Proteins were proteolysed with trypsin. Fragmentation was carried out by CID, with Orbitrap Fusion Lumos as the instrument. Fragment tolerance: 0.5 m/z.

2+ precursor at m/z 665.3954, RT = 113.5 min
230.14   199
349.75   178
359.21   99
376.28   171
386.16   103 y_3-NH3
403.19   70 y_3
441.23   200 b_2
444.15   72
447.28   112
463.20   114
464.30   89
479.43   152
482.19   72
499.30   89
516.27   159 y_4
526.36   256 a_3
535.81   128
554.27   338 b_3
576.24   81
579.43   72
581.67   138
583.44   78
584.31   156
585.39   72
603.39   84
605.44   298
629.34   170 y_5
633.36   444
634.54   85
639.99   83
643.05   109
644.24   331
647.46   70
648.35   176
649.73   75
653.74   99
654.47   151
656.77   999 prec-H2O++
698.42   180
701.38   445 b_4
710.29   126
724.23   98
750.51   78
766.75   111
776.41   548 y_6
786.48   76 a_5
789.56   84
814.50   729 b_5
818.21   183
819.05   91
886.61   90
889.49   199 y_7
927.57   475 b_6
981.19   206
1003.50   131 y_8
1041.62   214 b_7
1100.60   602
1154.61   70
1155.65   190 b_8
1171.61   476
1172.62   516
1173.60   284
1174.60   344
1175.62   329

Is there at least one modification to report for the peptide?
Yes. Mods: a TMT 6/10/11-plex tag on the N-terminus.

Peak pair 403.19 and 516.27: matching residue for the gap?
The gap is 113.08, which matches leucine or isoleucine (L/I), residue mass 113.08.

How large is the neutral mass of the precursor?
Using (m/z − 1.00728) × 2, the mass is 1328.776 Da.

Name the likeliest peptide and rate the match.
[+229.1629]-PNIFILNNR (0.99)